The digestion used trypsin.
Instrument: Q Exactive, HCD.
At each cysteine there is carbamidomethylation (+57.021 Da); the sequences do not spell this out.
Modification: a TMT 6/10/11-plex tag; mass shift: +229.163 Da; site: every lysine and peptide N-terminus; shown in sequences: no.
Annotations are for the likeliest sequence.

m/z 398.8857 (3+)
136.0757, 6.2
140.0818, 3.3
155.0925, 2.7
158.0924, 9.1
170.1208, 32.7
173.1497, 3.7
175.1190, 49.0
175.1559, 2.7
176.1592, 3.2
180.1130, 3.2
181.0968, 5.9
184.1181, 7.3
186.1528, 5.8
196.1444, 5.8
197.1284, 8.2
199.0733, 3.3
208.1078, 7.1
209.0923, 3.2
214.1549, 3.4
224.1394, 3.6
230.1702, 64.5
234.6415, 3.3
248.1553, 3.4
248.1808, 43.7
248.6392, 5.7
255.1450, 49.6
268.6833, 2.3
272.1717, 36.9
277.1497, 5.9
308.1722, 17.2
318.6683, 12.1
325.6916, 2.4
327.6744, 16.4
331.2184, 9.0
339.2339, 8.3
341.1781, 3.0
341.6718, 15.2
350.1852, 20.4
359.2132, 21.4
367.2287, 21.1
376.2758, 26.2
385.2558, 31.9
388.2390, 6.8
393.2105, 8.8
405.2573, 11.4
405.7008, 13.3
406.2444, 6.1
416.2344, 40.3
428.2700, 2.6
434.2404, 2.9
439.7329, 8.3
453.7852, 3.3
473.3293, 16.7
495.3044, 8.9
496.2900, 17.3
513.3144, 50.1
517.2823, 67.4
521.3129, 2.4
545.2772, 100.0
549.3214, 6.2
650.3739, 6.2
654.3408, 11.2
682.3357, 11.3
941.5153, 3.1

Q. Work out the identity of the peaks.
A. 175.1190 -> y_1 +R | 272.1717 -> y_2 +P | 385.2558 -> y_3 +L | 513.3144 -> y_4 +Q | 650.3739 -> y_5 +H | 325.6916 -> y_5++ | 359.2132 -> b_1 +E | 416.2344 -> b_2 +G | 545.2772 -> b_3 +E | 682.3357 -> b_4 +H | 341.6718 -> b_4++ | 405.7008 -> b_5++ +Q | 158.0924 -> y_1-NH3 | 255.1450 -> y_2-NH3 | 495.3044 -> y_4-H2O | 496.2900 -> y_4-NH3 | 331.2184 -> a_1 | 388.2390 -> a_2 | 517.2823 -> a_3 | 654.3408 -> a_4 | 393.2105 -> parent-NH3+++ | 230.1702 -> cleaved tag

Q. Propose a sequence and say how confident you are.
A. EGEHQLPR
Match confidence: 0.99

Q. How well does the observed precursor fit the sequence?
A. Since the calculated m/z is 398.8858, the error works out to -0.3 ppm.

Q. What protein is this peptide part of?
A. Leukocyte immunoglobulin-like receptor subfamily A member 6 (LILRA6, Q6PI73), residues 158 to 165; the same sequence is also encoded elsewhere (other genes: 1).

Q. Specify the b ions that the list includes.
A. b1, b2, b3, b4 and b5.